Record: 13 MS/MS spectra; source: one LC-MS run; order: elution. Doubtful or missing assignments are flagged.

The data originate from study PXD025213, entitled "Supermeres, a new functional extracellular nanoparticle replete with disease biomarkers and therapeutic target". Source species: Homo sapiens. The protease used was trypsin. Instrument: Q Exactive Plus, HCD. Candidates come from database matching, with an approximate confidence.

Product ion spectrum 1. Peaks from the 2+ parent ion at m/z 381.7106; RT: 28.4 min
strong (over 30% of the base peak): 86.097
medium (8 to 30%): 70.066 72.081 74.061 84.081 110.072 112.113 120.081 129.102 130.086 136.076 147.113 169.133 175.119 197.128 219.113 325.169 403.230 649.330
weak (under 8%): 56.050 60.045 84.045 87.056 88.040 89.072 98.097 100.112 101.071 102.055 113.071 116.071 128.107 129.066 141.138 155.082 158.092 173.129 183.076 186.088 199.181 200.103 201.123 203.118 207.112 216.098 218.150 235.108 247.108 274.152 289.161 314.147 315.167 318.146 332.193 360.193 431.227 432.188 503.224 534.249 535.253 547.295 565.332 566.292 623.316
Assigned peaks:
147.113: y(1)
218.150: y(2)
332.193: y(3)
403.230: y(4)
566.292: y(5)
623.316: y(6)
197.128: b(2)
360.193: b(3)
431.227: b(4)
129.102: y(1)-H2O
130.086: y(1)-NH3
201.123: y(2)-NH3
315.167: y(3)-NH3
112.113: a(1)
169.133: a(2)
158.092: int(AN-CO)
186.088: int(AN)
207.112: int(YA-CO)
235.108: int(YA)
84.081: immonium K-NH3
86.097: immonium L/I
87.056: immonium N
136.076: immonium Y
ID: [Delta:H(2)C(2)]-LGYANAK (85%)

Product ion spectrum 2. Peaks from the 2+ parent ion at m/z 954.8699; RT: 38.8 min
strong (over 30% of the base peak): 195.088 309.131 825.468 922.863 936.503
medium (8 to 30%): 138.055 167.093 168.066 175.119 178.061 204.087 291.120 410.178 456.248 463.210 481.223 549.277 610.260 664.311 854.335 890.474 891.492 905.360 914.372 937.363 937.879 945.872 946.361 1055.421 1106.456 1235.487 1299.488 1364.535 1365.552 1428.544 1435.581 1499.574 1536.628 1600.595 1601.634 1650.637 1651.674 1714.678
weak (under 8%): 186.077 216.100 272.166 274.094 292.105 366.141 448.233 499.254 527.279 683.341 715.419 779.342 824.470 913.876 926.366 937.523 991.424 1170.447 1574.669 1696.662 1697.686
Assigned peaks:
175.119: y(1)
448.233: y(3)
549.277: y(4)
664.311: y(5)
779.342: y(6)
1055.421: y(8)
1170.447: y(9)
1299.488: y(10)
1428.544: y(11)
1499.574: y(12)
1600.595: y(13)
1714.678: y(14)
926.366: y(15)^2
195.088: b(2)
309.131: b(3)
410.178: b(4)
481.223: b(5)
610.260: b(6)
854.335: b(8)
991.424: y(8)-CH4SO
1235.487: y(10)-CH4SO
1364.535: y(11)-CH4SO
1435.581: y(12)-CH4SO
1536.628: y(13)-CH4SO
1696.662: y(14)-H2O
291.120: b(3)-H2O
292.105: b(3)-NH3
463.210: b(5)-H2O
167.093: a(2)
945.872: precursor-H2O^2
946.361: precursor-NH3^2
216.100: int(NT)
ID: GHNTAEEDM[Oxidation]EDDTSWR (99%)

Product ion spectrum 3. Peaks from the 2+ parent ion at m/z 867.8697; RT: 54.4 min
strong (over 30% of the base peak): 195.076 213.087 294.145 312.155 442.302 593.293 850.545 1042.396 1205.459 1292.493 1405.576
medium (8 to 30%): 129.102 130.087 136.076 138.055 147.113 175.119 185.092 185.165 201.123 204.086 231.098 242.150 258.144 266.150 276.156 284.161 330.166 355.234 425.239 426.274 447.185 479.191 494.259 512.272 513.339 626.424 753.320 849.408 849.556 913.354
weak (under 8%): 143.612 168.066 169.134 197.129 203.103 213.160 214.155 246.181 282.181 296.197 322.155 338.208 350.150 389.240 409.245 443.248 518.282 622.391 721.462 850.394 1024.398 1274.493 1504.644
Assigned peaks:
147.113: y(1)
276.156: y(2)
593.293: y(5)
753.320: y(6)
913.354: y(7)
1042.396: y(8)
1205.459: y(9)
1292.493: y(10)
1405.576: y(11)
1504.644: y(12)
231.098: b(2)
330.166: b(3)
443.248: b(4)
129.102: y(1)-H2O
130.087: y(1)-NH3
258.144: y(2)-H2O
1274.493: y(10)-H2O
213.087: b(2)-H2O
312.155: b(3)-H2O
425.239: b(4)-H2O
512.272: b(5)-H2O
203.103: a(2)
185.165: int(VI-CO)
201.123: int(TV)
213.160: int(VI)
447.185: int(PGYE)
136.076: immonium Y
ID: [Acetyl]-STVISYEC[Carbamidomethyl]C[Carbamidomethyl]PGYEK (60%)

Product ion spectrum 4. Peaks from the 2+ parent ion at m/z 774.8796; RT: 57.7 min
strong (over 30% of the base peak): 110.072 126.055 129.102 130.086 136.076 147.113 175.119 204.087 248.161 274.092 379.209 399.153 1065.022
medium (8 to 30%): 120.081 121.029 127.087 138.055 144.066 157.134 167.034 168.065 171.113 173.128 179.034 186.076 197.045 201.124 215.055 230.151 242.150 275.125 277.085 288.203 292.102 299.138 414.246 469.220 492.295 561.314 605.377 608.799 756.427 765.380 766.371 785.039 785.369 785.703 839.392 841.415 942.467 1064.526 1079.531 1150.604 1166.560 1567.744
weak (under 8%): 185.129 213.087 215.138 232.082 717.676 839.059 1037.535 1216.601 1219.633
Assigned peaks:
147.113: y(1)
248.161: y(2)
399.153: y(3)
242.150: b(2)
379.209: b(3)
492.295: b(4)
605.377: b(5)
1150.604: b(10)
129.102: y(1)-H2O
130.086: y(1)-NH3
230.151: y(2)-H2O
766.371: precursor-NH3^2
110.072: immonium H
ID: IQHILC[Carbamidomethyl]TGNLC[Trioxidation]TK (90%)

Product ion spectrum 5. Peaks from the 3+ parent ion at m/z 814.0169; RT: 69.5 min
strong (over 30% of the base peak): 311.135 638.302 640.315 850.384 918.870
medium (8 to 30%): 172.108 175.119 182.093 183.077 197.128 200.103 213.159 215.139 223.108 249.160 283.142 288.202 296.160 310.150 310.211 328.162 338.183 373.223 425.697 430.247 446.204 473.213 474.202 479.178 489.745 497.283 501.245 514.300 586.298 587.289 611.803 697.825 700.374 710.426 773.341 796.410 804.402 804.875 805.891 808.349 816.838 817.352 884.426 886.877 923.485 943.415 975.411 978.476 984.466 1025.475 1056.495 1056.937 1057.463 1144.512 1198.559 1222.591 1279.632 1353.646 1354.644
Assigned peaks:
338.183: y(2)
501.245: y(3)
638.302: y(4)
850.384: y(6)
425.697: y(6)^2
978.476: y(7)
489.745: y(7)^2
1222.591: y(9)
611.803: y(9)^2
1279.632: y(10)
640.315: y(10)^2
697.825: y(11)^2
816.838: y(13)^2
918.870: y(15)^2
975.411: y(16)^2
1056.937: y(17)^2
200.103: b(2)
328.162: b(3)
943.415: y(16)-CH4SO^2
182.093: b(2)-H2O
183.077: b(2)-NH3
310.150: b(3)-H2O
311.135: b(3)-NH3
473.213: b(4)-H2O
474.202: b(4)-NH3
586.298: b(5)-H2O
587.289: b(5)-NH3
172.108: a(2)
808.349: precursor-NH3^3
373.223: int(PFK)
430.247: int(GPFK)
ID: QAQYLGM[Oxidation]SC[Trioxidation]DGPFKPDHYRY (85%)

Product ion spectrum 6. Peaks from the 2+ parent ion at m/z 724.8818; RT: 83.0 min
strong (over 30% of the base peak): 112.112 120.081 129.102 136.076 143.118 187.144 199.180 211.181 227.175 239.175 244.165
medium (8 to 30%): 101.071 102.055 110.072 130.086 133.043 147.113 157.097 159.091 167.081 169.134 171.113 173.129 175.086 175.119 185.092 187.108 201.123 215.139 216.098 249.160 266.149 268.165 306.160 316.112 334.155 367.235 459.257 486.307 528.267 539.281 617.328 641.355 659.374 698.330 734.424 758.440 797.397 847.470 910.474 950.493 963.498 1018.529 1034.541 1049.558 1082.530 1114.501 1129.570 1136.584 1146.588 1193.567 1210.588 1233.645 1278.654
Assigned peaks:
175.119: y(1)
698.330: y(5)
797.397: y(6)
910.474: y(7)
1082.530: y(9)
1210.588: y(10)
239.175: b(2)
367.235: b(3)
539.281: b(5)
1018.529: y(9)-CH4SO
1146.588: y(10)-CH4SO
1193.567: y(10)-NH3
211.181: a(2)
101.071: immonium Q
136.076: immonium Y
ID: [Delta:H(2)C(2)]-VLQGDLVM[Oxidation]NVYR (80%)

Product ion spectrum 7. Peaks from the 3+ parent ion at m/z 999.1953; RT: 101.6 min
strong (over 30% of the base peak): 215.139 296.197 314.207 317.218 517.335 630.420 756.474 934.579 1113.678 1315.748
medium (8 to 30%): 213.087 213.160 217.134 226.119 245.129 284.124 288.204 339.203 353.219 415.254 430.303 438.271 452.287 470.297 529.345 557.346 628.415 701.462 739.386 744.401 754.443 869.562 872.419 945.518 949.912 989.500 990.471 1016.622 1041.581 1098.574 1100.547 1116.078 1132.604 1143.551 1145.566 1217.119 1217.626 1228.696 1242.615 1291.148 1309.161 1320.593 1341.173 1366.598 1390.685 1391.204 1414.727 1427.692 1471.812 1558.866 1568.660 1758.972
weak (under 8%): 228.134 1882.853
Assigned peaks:
288.204: y(2)
529.345: y(4)
628.415: y(5)
756.474: y(6)
869.562: y(7)
1016.622: y(8)
1113.678: y(9)
557.346: y(9)^2
1228.696: y(10)
1315.748: y(11)
1471.812: y(13)
1558.866: y(14)
1758.972: y(16)
1217.119: y(22)^2
1341.173: y(24)^2
1390.685: y(25)^2
215.139: b(2)
314.207: b(3)
415.254: b(4)
1098.574: y(20)-NH3^2
1309.161: y(24)-CH4SO^2
296.197: b(3)-H2O
213.087: int(DP)
213.160: int(LV)
217.134: int(PF-CO)
228.134: int(QV)
245.129: int(PF)
1217.626: y(22)^2+i
ID: TLVTM[Oxidation]GYSTEHSISGVSDPFLQVQILR picked at isotope +1 (99%)

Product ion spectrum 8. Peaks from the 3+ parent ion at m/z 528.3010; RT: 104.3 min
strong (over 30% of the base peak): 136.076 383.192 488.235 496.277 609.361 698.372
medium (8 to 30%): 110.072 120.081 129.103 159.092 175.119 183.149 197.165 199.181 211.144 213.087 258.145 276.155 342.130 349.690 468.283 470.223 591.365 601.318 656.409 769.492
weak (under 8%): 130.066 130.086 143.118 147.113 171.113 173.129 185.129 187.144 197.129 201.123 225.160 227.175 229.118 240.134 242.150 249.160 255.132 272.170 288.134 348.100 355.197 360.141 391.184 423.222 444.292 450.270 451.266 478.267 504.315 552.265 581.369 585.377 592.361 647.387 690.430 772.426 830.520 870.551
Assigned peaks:
147.113: y(1)
276.155: y(2)
391.184: y(3)
488.235: y(4)
601.318: y(5)
698.372: y(6)
349.690: y(6)^2
255.132: b(2)
383.192: b(3)
496.277: b(4)
609.361: b(5)
772.426: b(6)
129.103: y(1)-H2O
130.086: y(1)-NH3
258.145: y(2)-H2O
130.066: y(2)-NH3^2
470.223: y(4)-H2O
478.267: b(4)-H2O
355.197: a(3)
468.283: a(4)
581.369: a(5)
183.149: int(IP-CO)
199.181: int(LI-CO)
211.144: int(IP)
213.087: int(PD)
227.175: int(LI)
242.150: int(QL)
342.130: int(PDE)
423.222: int(PLPD)
552.265: int(PLPDE)
136.076: immonium Y
ID: [Delta:H(2)C(2)]-LDQLIYIPLPDEK (90%)

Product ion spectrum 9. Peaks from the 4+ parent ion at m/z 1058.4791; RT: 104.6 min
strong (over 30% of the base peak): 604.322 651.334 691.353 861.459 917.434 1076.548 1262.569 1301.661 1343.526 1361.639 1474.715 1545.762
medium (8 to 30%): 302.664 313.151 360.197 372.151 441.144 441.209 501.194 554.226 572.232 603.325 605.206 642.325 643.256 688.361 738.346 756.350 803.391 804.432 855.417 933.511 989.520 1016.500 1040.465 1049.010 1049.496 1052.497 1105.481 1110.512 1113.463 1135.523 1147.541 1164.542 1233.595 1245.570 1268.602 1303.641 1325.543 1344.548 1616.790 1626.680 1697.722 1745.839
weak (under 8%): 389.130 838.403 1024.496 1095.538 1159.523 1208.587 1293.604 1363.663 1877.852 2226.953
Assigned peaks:
604.322: y(5)
302.664: y(5)^2
691.353: y(6)
1245.570: y(10)
1208.587: b(10)-H2O
ID: LEEAHRAQQYYFDAAEAEAWMSEQELYM[Oxidation]MSEEKAK picked at isotope +2 (25%); else LEEAHRAQQYYFDAAEAEAWMSEQELYMM[Oxidation]SEEKAK picked at isotope +2 (5%)

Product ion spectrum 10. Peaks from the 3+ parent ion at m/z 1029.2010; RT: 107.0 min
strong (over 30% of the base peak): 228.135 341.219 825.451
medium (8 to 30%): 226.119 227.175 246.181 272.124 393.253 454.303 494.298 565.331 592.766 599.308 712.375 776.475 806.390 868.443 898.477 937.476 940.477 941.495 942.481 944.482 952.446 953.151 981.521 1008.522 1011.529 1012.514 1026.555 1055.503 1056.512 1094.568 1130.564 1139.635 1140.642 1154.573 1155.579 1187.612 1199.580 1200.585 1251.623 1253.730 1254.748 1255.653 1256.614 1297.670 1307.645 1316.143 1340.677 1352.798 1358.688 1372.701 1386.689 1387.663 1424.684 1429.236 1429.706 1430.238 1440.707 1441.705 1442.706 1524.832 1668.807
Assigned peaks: none
ID: no peptide assigned

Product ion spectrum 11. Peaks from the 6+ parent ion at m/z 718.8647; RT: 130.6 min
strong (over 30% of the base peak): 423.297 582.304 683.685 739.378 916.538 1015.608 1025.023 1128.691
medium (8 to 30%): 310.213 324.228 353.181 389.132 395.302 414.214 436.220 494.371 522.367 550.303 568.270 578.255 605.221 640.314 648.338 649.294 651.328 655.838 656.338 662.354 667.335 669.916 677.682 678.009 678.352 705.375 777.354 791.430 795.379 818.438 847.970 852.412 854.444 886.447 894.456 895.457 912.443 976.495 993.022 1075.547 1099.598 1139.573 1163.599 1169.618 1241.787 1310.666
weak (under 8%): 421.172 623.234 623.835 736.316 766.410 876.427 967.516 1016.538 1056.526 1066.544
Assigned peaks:
852.412: y(7)
1066.544: y(9)
1163.599: y(10)
582.304: y(10)^2
1310.666: y(11)
655.838: y(11)^2
705.375: y(12)^2
976.495: y(17)^2
651.328: y(17)^3
1025.023: y(18)^2
683.685: y(18)^3
912.443: b(10)
1139.573: b(12)
1099.598: y(10)-CH4SO
550.303: y(10)-CH4SO^2
623.835: y(11)-CH4SO^2
993.022: y(18)-CH4SO^2
310.213: int(IVP)
353.181: int(PPAS)
389.132: int(ADSD)
414.214: int(VQW)
421.172: int(SFAD)
568.270: int(PEAAAQ)
640.314: int(PPASTW)
656.338: y(11)^2+i
ID: GSTPEAAAQVVQWVSFADSDIVPPASTWVFPTLGIM[Oxidation]HHNK picked at isotope +1 (90%)

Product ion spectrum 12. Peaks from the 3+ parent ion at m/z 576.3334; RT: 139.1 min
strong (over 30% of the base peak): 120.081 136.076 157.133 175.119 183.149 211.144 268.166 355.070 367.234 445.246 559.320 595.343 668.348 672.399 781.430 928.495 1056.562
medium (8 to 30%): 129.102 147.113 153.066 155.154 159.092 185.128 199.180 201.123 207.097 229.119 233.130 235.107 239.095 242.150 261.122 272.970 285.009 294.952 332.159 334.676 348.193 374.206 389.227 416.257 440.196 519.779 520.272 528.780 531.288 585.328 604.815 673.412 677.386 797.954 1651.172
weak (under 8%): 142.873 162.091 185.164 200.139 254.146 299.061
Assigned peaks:
175.119: y(1)
416.257: y(3)
531.288: y(4)
668.348: y(5)
334.676: y(5)^2
781.430: y(6)
928.495: y(7)
1056.562: y(8)
528.780: y(8)^2
585.328: y(9)^2
677.386: y(11)^2
211.144: b(2)
374.206: b(3)
445.246: b(4)
519.779: y(8)-H2O^2
520.272: y(8)-NH3^2
183.149: a(2)
157.133: int(AI-CO)
185.128: int(AI)
235.107: int(AY)
242.150: int(IQ)
348.193: int(YAI)
120.081: immonium F
136.076: immonium Y
ID: [Delta:H(2)C(2)]-LAYAIIQFLHDQLR (85%)

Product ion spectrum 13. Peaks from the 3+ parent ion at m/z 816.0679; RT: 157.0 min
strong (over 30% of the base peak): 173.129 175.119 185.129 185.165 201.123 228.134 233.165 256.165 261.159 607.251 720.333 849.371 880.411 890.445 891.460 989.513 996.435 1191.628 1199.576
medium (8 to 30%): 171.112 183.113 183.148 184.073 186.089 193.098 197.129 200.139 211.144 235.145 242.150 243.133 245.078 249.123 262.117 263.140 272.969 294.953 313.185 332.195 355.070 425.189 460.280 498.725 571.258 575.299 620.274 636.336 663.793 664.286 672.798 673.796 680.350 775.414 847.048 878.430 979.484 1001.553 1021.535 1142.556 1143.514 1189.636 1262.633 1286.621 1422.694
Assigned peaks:
460.280: y(4)
575.299: y(5)
775.414: y(7)
890.445: y(8)
989.513: y(9)
1189.636: y(11)
607.251: b(5)
720.333: b(6)
849.371: b(7)
425.189: b(7)^2
996.435: b(8)
498.725: b(8)^2
1143.514: b(9)
672.798: b(11)^2
620.274: b(10)-H2O^2
663.793: b(11)-H2O^2
664.286: b(11)-NH3^2
ID: [Delta:H(2)C(2)]-EQHDALEFFNSLVDSLDEALK (30%)